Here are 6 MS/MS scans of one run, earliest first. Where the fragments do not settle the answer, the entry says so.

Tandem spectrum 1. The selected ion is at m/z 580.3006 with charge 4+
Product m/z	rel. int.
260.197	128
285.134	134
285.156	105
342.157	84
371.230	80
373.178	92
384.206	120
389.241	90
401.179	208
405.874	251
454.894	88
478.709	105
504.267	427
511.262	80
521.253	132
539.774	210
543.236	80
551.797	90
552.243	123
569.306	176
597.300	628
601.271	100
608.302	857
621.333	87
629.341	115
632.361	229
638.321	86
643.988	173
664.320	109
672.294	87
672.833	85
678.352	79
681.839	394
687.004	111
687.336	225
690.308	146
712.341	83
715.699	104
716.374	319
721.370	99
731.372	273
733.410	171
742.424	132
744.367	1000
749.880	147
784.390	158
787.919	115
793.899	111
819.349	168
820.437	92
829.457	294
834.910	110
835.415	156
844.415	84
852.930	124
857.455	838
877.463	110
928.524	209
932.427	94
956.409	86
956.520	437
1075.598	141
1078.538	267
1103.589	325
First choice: not identified

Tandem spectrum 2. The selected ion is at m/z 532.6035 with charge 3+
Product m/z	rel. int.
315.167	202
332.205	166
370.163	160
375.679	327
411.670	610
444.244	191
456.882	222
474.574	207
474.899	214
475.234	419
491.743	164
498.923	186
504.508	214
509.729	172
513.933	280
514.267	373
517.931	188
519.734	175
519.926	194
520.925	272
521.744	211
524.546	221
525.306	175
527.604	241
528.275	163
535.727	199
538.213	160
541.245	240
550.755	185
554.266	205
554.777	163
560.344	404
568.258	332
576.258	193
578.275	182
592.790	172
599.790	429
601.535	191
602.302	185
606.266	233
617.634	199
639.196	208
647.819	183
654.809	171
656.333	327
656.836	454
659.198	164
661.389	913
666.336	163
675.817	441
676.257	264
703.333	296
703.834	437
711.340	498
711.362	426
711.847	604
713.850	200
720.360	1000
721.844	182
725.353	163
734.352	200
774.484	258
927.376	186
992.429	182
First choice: GVQLVGDDLTVTNVK with a calcium ion in place of two protons (+37.947 Da) (unlocalised)
Confidence: good
What each peak is: 720.360 -> y13²⁺; 661.389 -> y6; 711.847 -> y13-NH3²⁺; 656.836 -> y12²⁺ iso1; 599.790 -> y11²⁺; 711.362 -> y13-H2O²⁺; 560.344 -> y5; 656.333 -> y12²⁺; 774.484 -> y7; 541.245 -> y10-H2O²⁺; 521.744 -> y9²⁺; 315.167 -> internal VTN; 647.819 -> y12-NH3²⁺

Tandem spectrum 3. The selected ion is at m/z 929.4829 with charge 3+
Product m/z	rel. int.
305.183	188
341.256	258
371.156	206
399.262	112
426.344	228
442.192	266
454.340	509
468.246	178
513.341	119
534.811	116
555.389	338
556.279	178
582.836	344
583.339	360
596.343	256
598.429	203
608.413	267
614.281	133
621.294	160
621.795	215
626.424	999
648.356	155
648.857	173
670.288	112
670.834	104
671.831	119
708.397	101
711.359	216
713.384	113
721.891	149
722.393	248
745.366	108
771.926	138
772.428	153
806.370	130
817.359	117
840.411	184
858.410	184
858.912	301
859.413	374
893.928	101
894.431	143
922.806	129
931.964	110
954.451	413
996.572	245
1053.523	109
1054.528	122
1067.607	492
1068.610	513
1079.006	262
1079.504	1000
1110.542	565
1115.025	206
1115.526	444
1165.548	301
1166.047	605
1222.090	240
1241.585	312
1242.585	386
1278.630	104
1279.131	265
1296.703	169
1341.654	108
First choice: KVVITAP(ox)SADAPMFVMGVNEDKYTGK picked at isotope +2
Confidence: good
What each peak is: 1110.542 -> y10; 954.451 -> y8; 1242.585 -> y11 iso1; 859.413 -> y15²⁺ iso2; 1241.585 -> y11; 858.912 -> y15²⁺ iso1; 1279.131 -> y24²⁺; 596.343 -> y5; 711.359 -> y6; 621.795 -> y11²⁺ iso1; 305.183 -> y3; 840.411 -> y7; 858.410 -> y15²⁺; 468.246 -> y4; 621.294 -> y11²⁺; 772.428 -> b15²⁺; 894.431 -> y16²⁺ iso1; 922.806 -> prec-H2O³⁺; 1054.528 -> y9 iso1; 1053.523 -> y9; 670.834 -> y12²⁺; 893.928 -> y16²⁺

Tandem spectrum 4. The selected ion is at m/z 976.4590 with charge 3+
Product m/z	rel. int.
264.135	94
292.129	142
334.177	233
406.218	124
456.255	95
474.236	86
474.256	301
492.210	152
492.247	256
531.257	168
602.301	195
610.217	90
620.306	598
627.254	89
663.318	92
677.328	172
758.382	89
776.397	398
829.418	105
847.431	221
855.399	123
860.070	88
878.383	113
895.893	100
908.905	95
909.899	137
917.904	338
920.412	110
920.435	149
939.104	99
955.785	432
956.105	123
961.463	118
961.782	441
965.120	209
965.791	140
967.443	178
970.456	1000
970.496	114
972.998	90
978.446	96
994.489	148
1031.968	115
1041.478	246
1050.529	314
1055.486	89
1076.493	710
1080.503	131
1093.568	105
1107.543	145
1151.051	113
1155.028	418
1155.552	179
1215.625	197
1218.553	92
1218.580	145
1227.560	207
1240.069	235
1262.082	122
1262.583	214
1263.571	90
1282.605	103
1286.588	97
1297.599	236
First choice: IGYASQGVAFVPISGWHGDNMIEPTEK plus an aluminium ion in place of three protons (+23.958 Da), site not determined
Confidence: tentative
What each peak is: 970.456 -> prec-H2O³⁺; 1076.493 -> y19²⁺; 620.306 -> b6; 776.397 -> b8; 917.904 -> y16²⁺; 474.256 -> y4; 492.247 -> b5; 1297.599 -> y24²⁺; 334.177 -> b3; 847.431 -> b9; 1262.583 -> y23²⁺ iso1; 1227.560 -> b23²⁺; 602.301 -> b6-H2O; 967.443 -> y17²⁺; 677.328 -> b7; 994.489 -> b10; 292.129 -> internal GYA; 1262.082 -> y23²⁺; 961.463 -> y8; 1031.968 -> b20-H2O²⁺; 829.418 -> b9-H2O; 1093.568 -> b11; 908.905 -> y16-H2O²⁺; 1218.553 -> y22²⁺; 758.382 -> b8-H2O; 474.236 -> b5-H2O

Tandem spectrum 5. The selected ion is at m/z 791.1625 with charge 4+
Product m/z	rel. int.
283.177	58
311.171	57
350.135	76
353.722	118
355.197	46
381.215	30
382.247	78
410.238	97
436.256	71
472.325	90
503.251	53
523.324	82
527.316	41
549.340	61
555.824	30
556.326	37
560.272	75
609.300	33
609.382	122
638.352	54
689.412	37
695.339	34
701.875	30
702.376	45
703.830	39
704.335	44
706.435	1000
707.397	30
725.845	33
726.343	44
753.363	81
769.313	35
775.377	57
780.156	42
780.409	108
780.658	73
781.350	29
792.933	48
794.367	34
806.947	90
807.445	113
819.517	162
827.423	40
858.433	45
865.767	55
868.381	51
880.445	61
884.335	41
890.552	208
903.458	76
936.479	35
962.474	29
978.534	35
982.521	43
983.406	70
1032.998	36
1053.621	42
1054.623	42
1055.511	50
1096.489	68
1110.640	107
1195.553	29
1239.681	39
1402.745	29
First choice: T(-h2o)TGIVLDSGDGVTHDVPIYEGYALPHAILR
Confidence: tentative
Competing matches: TT(-h2o)GIVLDSGDGVTHDVPIYEGYALPHAILR [tentative]
What each peak is (best match): 706.435 -> y6; 890.552 -> y8; 819.517 -> y7; 609.382 -> y5; 353.722 -> y6²⁺; 807.445 -> y14²⁺ iso1; 1110.640 -> y10; 806.947 -> y14²⁺; 472.325 -> y4; 350.135 -> internal YEG; 903.458 -> y25³⁺; 560.272 -> internal PIYEG; 436.256 -> b5-H2O; 549.340 -> b6-H2O; 880.445 -> b18²⁺; 775.377 -> b16²⁺; 865.767 -> y24³⁺; 503.251 -> internal PIYE; 355.197 -> b4; 702.376 -> y12²⁺ iso1; 726.343 -> b15²⁺ iso1; 982.521 -> y17²⁺; 1054.623 -> y9 iso1; 1053.621 -> y9; 527.316 -> y9²⁺; 827.423 -> y23³⁺; 1239.681 -> y11; 556.326 -> y10²⁺ iso1; 689.412 -> y6-NH3; 936.479 -> y26³⁺; 725.845 -> b15²⁺; 701.875 -> y12²⁺; 555.824 -> y10²⁺; 1402.745 -> y12

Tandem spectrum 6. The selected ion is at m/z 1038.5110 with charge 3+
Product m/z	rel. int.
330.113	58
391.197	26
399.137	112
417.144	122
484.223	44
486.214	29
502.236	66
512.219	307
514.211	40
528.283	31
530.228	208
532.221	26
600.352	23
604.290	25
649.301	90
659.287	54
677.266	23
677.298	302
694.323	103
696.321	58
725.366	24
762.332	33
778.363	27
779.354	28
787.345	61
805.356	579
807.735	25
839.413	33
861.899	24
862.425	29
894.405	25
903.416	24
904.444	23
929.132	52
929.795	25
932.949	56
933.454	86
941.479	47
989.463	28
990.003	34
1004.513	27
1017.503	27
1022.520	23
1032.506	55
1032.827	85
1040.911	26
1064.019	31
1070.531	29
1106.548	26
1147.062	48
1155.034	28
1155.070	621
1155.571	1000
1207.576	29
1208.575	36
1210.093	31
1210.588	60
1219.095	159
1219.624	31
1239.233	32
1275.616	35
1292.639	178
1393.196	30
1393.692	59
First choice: CPESLFQPSFLGMEVAGIHETTFNSIMK
Confidence: good
What each peak is: 1155.571 -> y21²⁺ iso1; 1155.070 -> y21²⁺; 805.356 -> b7; 512.219 -> b5-H2O; 677.298 -> b6; 530.228 -> b5; 1292.639 -> y23²⁺; 1219.095 -> y22²⁺; 417.144 -> b4; 399.137 -> b4-H2O; 649.301 -> a6; 933.454 -> y17²⁺ iso1; 1032.827 -> prec-NH3³⁺; 502.236 -> a5; 787.345 -> b7-H2O; 1210.588 -> y22-NH3²⁺; 330.113 -> b3; 932.949 -> y17²⁺; 1032.506 -> prec-H2O³⁺; 659.287 -> b6-H2O; 941.479 -> y8; 1208.575 -> y10 iso1; 1210.093 -> y22-H2O²⁺; 1207.576 -> y10; 1070.531 -> y9; 1106.548 -> y20²⁺; 604.290 -> y10²⁺; 904.444 -> y16²⁺

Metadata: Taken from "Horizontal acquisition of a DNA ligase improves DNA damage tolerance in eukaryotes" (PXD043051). Sample species: Adineta vaga. Conditions of this sample: material: whole animal soluble protein extract. Proteolysis: trypsin. The instrument used was timsTOF Pro.